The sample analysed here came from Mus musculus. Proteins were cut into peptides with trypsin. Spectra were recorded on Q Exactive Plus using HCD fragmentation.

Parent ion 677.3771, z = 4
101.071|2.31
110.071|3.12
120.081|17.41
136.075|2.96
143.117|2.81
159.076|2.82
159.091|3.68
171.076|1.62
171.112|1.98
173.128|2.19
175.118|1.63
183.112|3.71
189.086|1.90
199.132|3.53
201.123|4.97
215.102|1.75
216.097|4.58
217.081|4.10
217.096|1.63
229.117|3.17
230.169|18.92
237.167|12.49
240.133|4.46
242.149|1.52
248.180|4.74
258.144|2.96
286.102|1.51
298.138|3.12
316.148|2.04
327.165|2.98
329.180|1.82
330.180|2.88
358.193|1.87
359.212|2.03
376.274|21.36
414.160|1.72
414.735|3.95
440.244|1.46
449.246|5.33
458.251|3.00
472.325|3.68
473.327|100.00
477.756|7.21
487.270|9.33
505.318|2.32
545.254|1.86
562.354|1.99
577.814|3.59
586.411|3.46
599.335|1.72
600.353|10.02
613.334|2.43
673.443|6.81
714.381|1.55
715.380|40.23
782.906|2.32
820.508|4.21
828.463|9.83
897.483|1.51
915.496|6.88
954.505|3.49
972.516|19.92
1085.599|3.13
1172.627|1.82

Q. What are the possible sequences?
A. (+229.16)-EGALDLSGLSAVDTSQLFSIPK(+229.16)
Conf.: secure, 99%
Alternative assignments: none

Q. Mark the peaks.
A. immonium Q = 101.071, immonium F = 120.081, int(GL-CO) = 143.117, int(SA) = 159.076, int(TS-H2O) = 171.076, int(GL) = 171.112, int(LS-CO) = 173.128, int(LS-H2O) = 183.112, int(TS) = 189.086, int(LS) = 201.123, int(VD) = 215.102, int(SQ) = 216.097, int(DT) = 217.081, int(LD) = 229.117, tag ion = 230.169, y2²⁺ = 237.167, int(LSG-H2O) = 240.133, int(QL) = 242.149, int(LSG) = 258.144, int(DLS-H2O) = 298.138, int(DLS) = 316.148, int(SQL) = 329.180, b1 = 359.212, y1 = 376.274, y2 = 473.327, b3 = 487.270, y3 = 586.411, b4 = 600.353, y4 = 673.443, b5 = 715.380, y5 = 820.508, b6 = 828.463, b7-H2O = 897.483, b7 = 915.496, b8-H2O = 954.505, b8 = 972.516, b9 = 1085.599, b10 = 1172.627

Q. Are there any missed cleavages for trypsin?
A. There are none.

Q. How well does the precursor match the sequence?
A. The mass error is -3.7 ppm, as the calculated m/z is 677.3796.